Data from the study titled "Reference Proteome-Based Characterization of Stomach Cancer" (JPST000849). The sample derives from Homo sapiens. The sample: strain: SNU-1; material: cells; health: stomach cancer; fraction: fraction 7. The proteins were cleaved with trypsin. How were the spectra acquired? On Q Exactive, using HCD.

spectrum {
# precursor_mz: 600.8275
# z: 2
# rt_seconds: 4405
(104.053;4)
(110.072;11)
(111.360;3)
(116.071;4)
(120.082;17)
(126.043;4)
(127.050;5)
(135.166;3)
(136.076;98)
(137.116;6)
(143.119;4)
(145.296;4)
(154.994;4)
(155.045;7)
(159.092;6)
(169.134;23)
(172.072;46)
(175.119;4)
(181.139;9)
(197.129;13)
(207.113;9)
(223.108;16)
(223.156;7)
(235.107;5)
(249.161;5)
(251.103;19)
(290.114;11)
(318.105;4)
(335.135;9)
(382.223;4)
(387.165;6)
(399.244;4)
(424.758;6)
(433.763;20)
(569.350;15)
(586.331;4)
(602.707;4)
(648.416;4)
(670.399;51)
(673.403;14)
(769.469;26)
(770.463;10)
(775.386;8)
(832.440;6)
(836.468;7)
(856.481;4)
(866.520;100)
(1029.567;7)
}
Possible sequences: {"GNYPVTGLAFR[Label:13C(6)]": 0.99}
Molecular formula: C49[13C]6H83N15O15 | Monoisotopic mass: 1199.6394 Da | Error: +0.8 ppm | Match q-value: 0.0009 | From protein: Vacuolar protein sorting-associated protein 11 homolog (VPS11, Q9H270) | Protein's organism: Homo sapiens | Precursor neutral mass: 1199.640 Da | Stretches of unproven order: G1-N2, G7-L8, A9-F10
Annotated peaks: 866.520 [y8], 136.076 [imm(Y)], 670.399 [y6], 172.072 [b2], 769.469 [y7], 169.134 [internal PV-CO], 433.763 [y8(2+)], 120.082 [imm(F)], 569.350 [y5], 197.129 [internal PV], 335.135 [b3], 181.139 [y1], 155.045 [b2-NH3], 424.758 [y8-H2O(2+)], 399.244 [y3], 318.105 [b3-NH3]